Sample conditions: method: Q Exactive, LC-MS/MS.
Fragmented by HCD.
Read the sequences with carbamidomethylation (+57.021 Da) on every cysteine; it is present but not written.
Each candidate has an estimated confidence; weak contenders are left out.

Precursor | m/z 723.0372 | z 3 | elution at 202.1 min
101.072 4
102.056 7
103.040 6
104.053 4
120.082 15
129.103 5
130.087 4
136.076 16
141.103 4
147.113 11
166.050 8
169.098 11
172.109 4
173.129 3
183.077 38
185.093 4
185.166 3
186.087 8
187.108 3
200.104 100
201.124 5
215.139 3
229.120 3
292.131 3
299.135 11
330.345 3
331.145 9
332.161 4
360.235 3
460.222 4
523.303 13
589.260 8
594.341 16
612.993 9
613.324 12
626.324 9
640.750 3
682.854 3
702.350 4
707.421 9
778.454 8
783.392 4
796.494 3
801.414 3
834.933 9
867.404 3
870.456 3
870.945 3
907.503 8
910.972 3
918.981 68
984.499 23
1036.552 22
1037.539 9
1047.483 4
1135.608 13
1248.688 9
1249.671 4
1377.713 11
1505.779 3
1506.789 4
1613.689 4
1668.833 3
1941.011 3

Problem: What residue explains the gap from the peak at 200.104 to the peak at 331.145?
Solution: Delta = 131.041; match: methionine (M) (residue mass 131.040).

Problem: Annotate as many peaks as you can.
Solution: y1 at 147.11 | y3 at 360.24 | y4 at 523.30 | y5 at 594.34 | y6 at 707.42 | y7 at 778.45 | y8 at 907.50 | y9 at 1036.55 | y10 at 1135.61 | y11 at 1248.69 | y12 at 1377.71 | y13 at 1505.78 | y14 at 1668.83 | y14++ at 834.93 | y15++ at 870.46 | y16++ at 918.98 | y16+++ at 612.99 | y17++ at 984.50 | b2 at 200.10 | b3 at 331.15 | y1-H2O at 129.10 | y1-NH3 at 130.09 | b2-NH3 at 183.08 | a2 at 172.11 | internal PA-CO at 141.10 | internal PA at 169.10 | internal VE-CO at 201.12 | internal VE at 229.12 | internal YQ at 292.13 | internal PAY at 332.16 | internal PAYQ at 460.22 | internal PAYQE at 589.26 | internal PAYQEL at 702.35 | Imm-Q at 101.07 | Imm-E at 102.06 | Imm-M at 104.05 | Imm-Y at 136.08 | y16+++ iso1 at 613.32 | y13 iso1 at 1506.79

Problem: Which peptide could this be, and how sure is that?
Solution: AQMPAYQELVEEAIAYGRK (99%)